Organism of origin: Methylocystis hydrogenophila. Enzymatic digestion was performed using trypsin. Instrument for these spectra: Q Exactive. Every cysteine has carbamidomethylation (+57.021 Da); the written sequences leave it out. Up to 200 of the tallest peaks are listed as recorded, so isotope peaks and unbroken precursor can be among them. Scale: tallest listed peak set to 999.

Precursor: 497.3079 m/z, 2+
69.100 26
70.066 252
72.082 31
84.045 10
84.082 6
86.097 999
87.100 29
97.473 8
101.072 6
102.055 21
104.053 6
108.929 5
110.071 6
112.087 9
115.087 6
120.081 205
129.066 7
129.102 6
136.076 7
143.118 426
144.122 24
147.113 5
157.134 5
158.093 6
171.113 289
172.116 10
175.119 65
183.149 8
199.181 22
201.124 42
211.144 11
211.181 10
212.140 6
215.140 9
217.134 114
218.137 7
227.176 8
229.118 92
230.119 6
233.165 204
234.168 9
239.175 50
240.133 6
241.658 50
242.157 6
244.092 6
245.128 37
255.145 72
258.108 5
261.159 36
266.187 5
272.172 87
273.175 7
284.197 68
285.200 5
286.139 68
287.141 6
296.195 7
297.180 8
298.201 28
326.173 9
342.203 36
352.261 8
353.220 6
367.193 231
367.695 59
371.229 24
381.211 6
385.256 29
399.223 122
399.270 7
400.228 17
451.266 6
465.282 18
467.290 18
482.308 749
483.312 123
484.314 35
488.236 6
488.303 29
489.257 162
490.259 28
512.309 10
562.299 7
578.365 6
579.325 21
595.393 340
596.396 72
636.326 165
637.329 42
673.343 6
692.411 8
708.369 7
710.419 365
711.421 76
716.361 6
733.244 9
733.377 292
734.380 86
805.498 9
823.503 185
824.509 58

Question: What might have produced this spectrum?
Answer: GLLDLPLPR
Match probability: 99%

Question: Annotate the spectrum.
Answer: [(86.097, "imm. L/I"), (482.308, "y(4)"), (143.118, "a(2)"), (710.419, "y(6)"), (595.393, "y(5)"), (171.113, "b(2)"), (70.066, "imm. P"), (823.503, "y(7)"), (483.312, "y(4) iso1"), (399.223, "b(4)"), (229.118, "internal-LD"), (272.172, "y(2)"), (711.421, "y(6) iso1"), (255.145, "y(2)-17"), (596.396, "y(5) iso1"), (284.197, "b(3)"), (175.119, "y(1)"), (824.509, "y(7) iso1"), (241.658, "y(4)^2+"), (201.124, "internal-LD-28"), (342.203, "internal-LLD"), (484.314, "a(5)"), (385.256, "y(3)"), (488.303, "precursor-18^2+"), (87.100, "imm. L/I iso1"), (298.201, "y(5)^2+"), (144.122, "a(2) iso1"), (371.229, "a(4)"), (199.181, "internal-LL-28"), (465.282, "y(4)-17"), (400.228, "b(4) iso1"), (211.144, "internal-LP"), (512.309, "b(5)"), (172.116, "b(2) iso1"), (326.173, "internal-DLP"), (805.498, "y(7)-18"), (112.087, "imm. R-17"), (227.176, "internal-LL"), (183.149, "internal-LP-28"), (692.411, "y(6)-18"), (273.175, "y(2) iso1"), (242.157, "y(4)^2+ iso1"), (578.365, "y(5)-17"), (230.119, "internal-LD iso1"), (158.093, "y(1)-17"), (381.211, "b(4)-18"), (285.200, "b(3) iso1"), (266.187, "b(3)-18")]
Another precursor seems to contribute: LFPFGWAR/2 at m/z 497.27, with b(2) 261.159, y(4) 489.257, b(5) 562.299, y(5) 636.326, y(6) 733.377